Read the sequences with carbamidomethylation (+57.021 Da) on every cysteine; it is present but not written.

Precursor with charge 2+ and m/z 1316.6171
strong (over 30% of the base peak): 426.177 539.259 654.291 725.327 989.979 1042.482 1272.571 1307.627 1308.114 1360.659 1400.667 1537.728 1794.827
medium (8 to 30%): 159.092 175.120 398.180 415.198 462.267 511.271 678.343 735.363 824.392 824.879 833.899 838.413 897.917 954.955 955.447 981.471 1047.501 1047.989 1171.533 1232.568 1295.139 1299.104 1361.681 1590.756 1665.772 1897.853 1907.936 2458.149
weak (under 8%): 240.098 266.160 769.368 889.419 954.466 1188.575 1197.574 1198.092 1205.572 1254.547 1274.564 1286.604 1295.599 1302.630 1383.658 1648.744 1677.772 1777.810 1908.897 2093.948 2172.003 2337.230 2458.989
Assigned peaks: {"y1 +R": 175.12, "y4 +SSL": 462.27, "y6 +SE": 678.34, "y7 +G": 735.36, "y9 +GY": 955.45, "y10 +S": 1042.48, "y11 +E": 1171.53, "y12 +T": 1272.57, "y13 +K": 1400.67, "y14 +H": 1537.73, "y14^2+": 769.37, "y15 +Q": 1665.77, "y16 +E": 1794.83, "y16^2+": 897.92, "y17 +I": 1907.94, "y17^2+": 954.47, "y18^2+ +A": 989.98, "y19^2+ +D": 1047.50, "b2 +[Gln->pyro-Glu]-QQ": 240.10, "b3 +W": 426.18, "b4 +I": 539.26, "b5 +D": 654.29, "b6 +A": 725.33, "b7 +I": 838.41, "b10 +EQH": 1232.57, "b11 +K": 1360.66, "b13 +TE": 1590.76, "b14 +S": 1677.77, "b16 +GY": 1897.85, "b22": 2458.15, "y12-18": 1254.55, "y13-17": 1383.66, "y15-17": 1648.74, "y15-18^2+": 824.39, "y15-17^2+": 824.88, "y16-17": 1777.81, "y18-17^2+": 981.47, "y21-17^2+": 1188.58, "a3": 398.18, "p-18^2+": 1307.63, "p-17^2+": 1308.11, "int. HK": 266.16, "int. WID": 415.20, "immonium W": 159.09}
Candidates: {"[Gln->pyro-Glu]-QQWIDAIEQHKTESGYGSESSLR": 0.99}
Monoisotopic mass: 2631.2201 Da | Precursor error: -0.2 ppm | Backbone bonds with an ion: 17 of 22 | From protein: Ceramide transfer protein (CERT1, Q9Y5P4) | Organism: Homo sapiens | Neutral mass: 2631.220 Da | Residues the ladder does not order: Q1-Q2, G15-Y16, S18-E19, S20-L22

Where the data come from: Taxonomy: Homo sapiens. Protease for the digest: trypsin. Fragmentation by HCD.